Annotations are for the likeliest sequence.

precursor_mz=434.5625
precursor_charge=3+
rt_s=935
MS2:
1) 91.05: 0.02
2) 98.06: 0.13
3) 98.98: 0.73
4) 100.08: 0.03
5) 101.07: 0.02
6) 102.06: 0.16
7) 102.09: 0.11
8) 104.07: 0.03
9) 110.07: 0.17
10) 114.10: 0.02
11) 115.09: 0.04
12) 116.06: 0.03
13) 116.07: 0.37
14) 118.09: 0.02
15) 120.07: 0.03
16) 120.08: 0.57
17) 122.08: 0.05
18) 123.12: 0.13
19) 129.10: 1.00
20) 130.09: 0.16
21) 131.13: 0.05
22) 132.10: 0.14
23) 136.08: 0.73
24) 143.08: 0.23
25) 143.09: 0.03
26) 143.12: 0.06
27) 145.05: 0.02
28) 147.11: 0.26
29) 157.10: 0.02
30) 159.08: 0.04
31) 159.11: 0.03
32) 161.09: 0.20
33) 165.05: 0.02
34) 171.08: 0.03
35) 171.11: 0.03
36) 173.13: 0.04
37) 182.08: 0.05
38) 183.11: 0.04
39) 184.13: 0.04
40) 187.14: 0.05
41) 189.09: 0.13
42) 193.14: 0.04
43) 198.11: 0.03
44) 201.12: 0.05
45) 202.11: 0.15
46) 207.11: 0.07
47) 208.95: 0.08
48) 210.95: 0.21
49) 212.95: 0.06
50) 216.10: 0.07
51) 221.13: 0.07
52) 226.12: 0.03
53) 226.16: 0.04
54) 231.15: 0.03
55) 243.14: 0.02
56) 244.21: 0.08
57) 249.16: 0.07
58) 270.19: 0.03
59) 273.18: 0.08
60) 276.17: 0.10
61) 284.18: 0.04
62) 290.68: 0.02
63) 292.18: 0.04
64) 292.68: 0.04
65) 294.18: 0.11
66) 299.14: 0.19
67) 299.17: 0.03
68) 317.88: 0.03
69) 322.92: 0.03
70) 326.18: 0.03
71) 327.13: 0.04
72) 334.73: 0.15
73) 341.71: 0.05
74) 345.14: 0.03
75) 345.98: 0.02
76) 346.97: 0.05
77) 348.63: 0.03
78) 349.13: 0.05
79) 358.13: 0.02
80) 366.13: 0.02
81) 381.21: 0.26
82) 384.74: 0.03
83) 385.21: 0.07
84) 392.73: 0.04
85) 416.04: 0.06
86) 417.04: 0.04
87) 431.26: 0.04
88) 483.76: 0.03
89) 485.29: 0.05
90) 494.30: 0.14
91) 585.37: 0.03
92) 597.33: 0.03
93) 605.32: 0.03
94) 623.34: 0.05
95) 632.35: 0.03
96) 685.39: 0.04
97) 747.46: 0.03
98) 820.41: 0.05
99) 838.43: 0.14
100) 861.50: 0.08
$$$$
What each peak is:
102.06	immonium E
120.08	immonium F
129.10	y1-H2O
130.09	y1-NH3
147.11	y1
161.09	a2
171.08	b2-H2O
189.09	b2
276.17	y2-H2O
294.18	y2
345.14	int NTE
381.21	y3
483.76	y8(2+)
494.30	y4
623.34	y5
820.41	y7-H2O
838.43	y7
Proposed peptides:
* STFKNTEISFK	0.99
Modified residues: none | Molecular formula: C59H92N14O19 | Calculated monoisotopic mass: 1300.6663 Da | Error: -0.5 ppm | Order taken from the database: S1-T2, N5-T6

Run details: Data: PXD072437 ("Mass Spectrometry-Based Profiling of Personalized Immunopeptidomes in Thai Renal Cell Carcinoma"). The sample was taken from Homo sapiens. Conditions of this sample: material: kidney tumour tissue; clinical group: renal cell carcinoma; extract: HLA class I immunopeptides (W6/32 immunoprecipitation); fraction: 2. Note that the peptides were measured with no protease digestion. The instrument in this experiment was Q Exactive HF.